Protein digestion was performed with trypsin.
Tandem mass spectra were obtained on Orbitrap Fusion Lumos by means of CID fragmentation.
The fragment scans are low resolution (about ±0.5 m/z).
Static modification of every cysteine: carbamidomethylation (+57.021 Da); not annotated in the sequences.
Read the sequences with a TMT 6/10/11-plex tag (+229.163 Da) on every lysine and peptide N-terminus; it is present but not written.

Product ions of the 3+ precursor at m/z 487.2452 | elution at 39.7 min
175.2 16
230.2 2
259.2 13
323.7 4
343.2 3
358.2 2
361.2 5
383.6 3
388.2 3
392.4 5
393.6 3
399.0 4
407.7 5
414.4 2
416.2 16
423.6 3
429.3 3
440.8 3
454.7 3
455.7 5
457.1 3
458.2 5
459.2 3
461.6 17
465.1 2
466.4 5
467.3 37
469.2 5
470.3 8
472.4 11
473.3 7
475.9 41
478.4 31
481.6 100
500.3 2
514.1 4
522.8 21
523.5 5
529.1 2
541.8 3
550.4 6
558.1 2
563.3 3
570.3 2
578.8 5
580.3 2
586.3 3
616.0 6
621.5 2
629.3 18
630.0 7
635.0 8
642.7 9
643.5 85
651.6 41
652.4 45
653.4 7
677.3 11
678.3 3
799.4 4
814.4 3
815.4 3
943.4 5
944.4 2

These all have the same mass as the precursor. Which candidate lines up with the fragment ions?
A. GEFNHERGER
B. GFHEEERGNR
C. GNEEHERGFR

It's A: GEFNHERGER. Matched b and y ions by option: 16 for A, 5 for B and 3 for C.

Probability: 99%
What each peak is:
| m/z | ion |
|---|---|
| 175.2 | y1 |
| 259.2 | a1 or y4^2+ |
| 323.7 | y5^2+ |
| 361.2 | y3 |
| 388.2 | a2 |
| 407.7 | b5^2+ |
| 416.2 | b2 |
| 472.4 | b6^2+ |
| 481.6 | precursor-H2O^3+ |
| 522.8 | y8^2+ |
| 550.4 | b7^2+ |
| 563.3 | b3 |
| 629.3 | y5-NH3 |
| 643.5 | b9^2+ |
| 677.3 | b4 |
| 678.3 | b4 13C |
| 814.4 | b5 |
| 943.4 | b6 |
| 944.4 | b6 13C |